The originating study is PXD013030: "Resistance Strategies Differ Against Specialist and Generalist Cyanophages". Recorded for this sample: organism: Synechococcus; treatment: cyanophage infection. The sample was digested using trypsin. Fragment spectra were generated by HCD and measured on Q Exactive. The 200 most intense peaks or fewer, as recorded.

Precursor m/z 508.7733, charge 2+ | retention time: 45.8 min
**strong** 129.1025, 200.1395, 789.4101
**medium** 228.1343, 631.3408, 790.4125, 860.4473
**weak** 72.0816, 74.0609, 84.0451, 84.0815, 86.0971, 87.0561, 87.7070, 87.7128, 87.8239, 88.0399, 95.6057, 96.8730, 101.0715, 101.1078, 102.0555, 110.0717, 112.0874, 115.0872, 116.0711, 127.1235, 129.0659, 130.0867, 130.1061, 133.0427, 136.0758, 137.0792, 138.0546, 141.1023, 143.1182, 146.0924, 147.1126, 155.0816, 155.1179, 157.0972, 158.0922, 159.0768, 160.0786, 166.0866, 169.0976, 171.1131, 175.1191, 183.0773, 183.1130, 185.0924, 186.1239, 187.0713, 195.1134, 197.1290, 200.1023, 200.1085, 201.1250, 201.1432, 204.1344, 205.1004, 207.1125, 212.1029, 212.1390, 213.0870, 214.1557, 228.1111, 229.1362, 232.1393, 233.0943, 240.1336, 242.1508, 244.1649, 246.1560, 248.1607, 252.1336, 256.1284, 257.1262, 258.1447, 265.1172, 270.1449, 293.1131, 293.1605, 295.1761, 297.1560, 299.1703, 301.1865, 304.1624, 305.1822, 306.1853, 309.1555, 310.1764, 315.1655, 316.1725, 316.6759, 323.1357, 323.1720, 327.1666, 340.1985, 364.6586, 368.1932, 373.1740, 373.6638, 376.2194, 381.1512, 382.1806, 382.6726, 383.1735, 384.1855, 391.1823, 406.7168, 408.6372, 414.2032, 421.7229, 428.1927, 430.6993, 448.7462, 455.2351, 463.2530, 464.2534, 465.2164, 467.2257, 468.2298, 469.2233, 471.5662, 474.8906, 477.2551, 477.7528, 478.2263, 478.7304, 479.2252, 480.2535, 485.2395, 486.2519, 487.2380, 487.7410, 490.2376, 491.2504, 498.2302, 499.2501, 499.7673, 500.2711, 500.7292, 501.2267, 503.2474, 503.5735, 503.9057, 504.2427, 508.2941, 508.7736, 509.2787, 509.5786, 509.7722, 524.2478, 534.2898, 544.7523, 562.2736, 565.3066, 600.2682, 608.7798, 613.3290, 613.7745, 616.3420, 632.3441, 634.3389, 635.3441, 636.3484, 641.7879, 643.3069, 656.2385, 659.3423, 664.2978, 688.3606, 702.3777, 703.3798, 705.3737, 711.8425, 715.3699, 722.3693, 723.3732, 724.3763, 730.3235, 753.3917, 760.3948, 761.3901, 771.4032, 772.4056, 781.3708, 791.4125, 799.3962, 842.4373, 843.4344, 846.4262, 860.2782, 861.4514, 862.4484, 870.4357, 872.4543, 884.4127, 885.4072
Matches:
1) (cam)-VASAPASAGTK (80%)
Explained peaks: 72.08 (imm V) | 74.06 (imm T) | 84.08 (imm K-NH3) | 101.07 (internal AG-CO) | 101.11 (imm K) | 129.07 (internal AG) | 129.10 (a1) | 130.09 (y1-NH3) | 130.11 (a1+i) | 141.10 (internal AP-CO) | 147.11 (y1) | 157.10 (b1) | 159.08 (internal AS) | 169.10 (internal AP) | 200.14 (a2) | 201.14 (a2+i) | 228.13 (b2) | 229.14 (b2+i) | 240.13 (internal APA) | 248.16 (y2) | 256.13 (internal SAP) | 297.16 (b3-H2O) | 305.18 (y3) | 306.19 (y3+i) | 315.17 (b3) | 327.17 (internal ASAP) | 368.19 (b4-H2O) | 376.22 (y4) | 384.19 (internal PASAG) | 421.72 (y10-H2O^2) | 463.25 (y5) | 464.25 (y5+i) | 499.77 (prec-H2O^2) | 500.27 (prec-H2O^2+i) | 508.77 (prec^2) | 509.28 (prec^2+i) | 534.29 (y6) | 613.33 (y7-H2O) | 631.34 (y7) | 632.34 (y7+i) | 702.38 (y8) | 703.38 (y8+i) | 771.40 (y9-H2O) | 772.41 (y9-H2O+i) | 789.41 (y9) | 790.41 (y9+i) | 791.41 (y9+2i) | 842.44 (y10-H2O) | 843.43 (y10-H2O+i) | 860.45 (y10) | 861.45 (y10+i) | 862.45 (y10+2i) | 870.44 (b10)